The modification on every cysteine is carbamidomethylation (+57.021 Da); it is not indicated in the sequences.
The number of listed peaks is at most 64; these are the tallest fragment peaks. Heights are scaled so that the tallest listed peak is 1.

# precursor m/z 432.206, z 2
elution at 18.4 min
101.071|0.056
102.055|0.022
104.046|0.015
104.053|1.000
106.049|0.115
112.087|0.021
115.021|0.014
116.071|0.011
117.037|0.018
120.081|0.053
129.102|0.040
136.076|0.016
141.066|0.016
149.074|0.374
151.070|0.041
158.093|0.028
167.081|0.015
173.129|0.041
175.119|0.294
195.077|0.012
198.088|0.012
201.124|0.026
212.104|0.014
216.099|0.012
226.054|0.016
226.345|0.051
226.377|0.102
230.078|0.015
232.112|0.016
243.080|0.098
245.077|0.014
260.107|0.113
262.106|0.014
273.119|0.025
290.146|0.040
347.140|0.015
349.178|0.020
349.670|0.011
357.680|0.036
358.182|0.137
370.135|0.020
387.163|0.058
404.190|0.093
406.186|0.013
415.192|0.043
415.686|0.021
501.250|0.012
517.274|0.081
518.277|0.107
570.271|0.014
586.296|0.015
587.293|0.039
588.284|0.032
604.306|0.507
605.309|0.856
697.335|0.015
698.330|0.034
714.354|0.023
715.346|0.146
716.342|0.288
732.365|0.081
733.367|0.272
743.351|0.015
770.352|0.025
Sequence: MQSLNDR
Probability: 99%
Other candidates: none found
Modified residues: none
Formula: C33H58N12O13S
Bonds covered: 6 of 6
Observed mass: 862.397 Da
Specificity: one end was not made by the enzyme
Stretches of unproven order: none
Assignments: 175.119 is y1, 290.146 is y2, 404.190 is y3, 517.274 is y4, 604.306 is y5, 732.365 is y6, 260.107 is b2, 347.140 is b3, 158.093 is y1-NH3, 273.119 is y2-NH3, 387.163 is y3-NH3, 586.296 is y5-H2O, 714.354 is y6-H2O, 357.680 is y6-H2O²⁺, 243.080 is b2-NH3, 232.112 is a2, 173.129 is internal-SL-CO, 198.088 is internal-QS-H2O, 201.124 is internal-SL, 216.099 is internal-QS, 230.078 is internal-ND, 101.071 is imm. Q, 104.053 is imm. M, 112.087 is imm. R-NH3

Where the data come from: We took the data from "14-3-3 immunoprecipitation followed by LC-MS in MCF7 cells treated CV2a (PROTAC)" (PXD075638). The material is from Homo sapiens. Pan-14-3-3 antibody immunoprecipitation from 1 mg lysate on protein A/G magnetic beads, on-bead trypsin digestion, C18 desalting; nanoLC C18 50 cm, 68 min gradient, Orbitrap Exploris 480, DDA HCD positive mode. Conditions of this sample: strain: MCF7; material: cells; extract: pan-14-3-3 immunoprecipitation. The digestion used trypsin. The instrument was Orbitrap Exploris 480, and the fragmentation method was HCD.